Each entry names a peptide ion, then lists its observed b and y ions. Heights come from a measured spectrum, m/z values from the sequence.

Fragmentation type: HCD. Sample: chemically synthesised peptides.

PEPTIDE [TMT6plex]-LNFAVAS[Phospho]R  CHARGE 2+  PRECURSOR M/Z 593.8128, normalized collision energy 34
175.119	37	y1
343.254	53	b1
457.297	28	b2
604.366	46	b3
675.403	100	b4
774.471	81	b5
845.508	10	b6

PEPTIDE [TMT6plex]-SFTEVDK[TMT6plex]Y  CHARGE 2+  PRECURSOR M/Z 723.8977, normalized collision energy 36
182.081	7	y1
317.202	34	b1
464.271	27	b2
539.339	100	y2
565.318	17	b3
633.361	17	b7^2+
654.366	24	y3
694.361	62	b4
753.434	26	y4
793.429	28	b5
882.477	17	y5
908.456	97	b6
983.525	24	y6
1130.593	21	y7

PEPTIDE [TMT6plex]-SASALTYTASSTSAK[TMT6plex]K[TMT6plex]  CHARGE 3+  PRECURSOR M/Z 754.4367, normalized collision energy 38
317.202	46	b1
367.270	11	y2^2+
376.276	64	y1
388.239	39	b2
402.789	15	y3^2+
446.305	23	y4^2+
475.271	51	b3
496.829	22	y5^2+
540.345	23	y6^2+
546.308	100	b4
583.861	33	y7^2+
619.379	21	y8^2+
659.393	89	b5
669.903	28	y9^2+
733.534	19	y2
751.435	21	y10^2+
760.440	79	b6
801.959	24	y11^2+
804.571	17	y3
858.501	11	y12^2+
891.603	23	y4
894.019	6	y13^2+
923.504	16	b7
937.535	12	y14^2+
943.517	7	b15^2+
973.054	4	y15^2+
992.650	14	y5
1024.551	14	b8
1079.682	16	y6
1095.588	5	b9
1166.714	25	y7
1237.752	16	y8
1338.799	12	y9
1501.863	5	y10
1602.910	3	y11

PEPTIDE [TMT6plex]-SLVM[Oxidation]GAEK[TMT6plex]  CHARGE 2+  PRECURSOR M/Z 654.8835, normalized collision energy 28
317.202	51	b1
376.276	83	y1
430.286	81	b2
505.318	23	y2
529.355	100	b3
576.355	10	y3
633.377	90	y4
676.390	27	b4
780.412	41	y5
804.449	10	b6
879.481	25	y6
933.491	22	b7
992.565	19	y7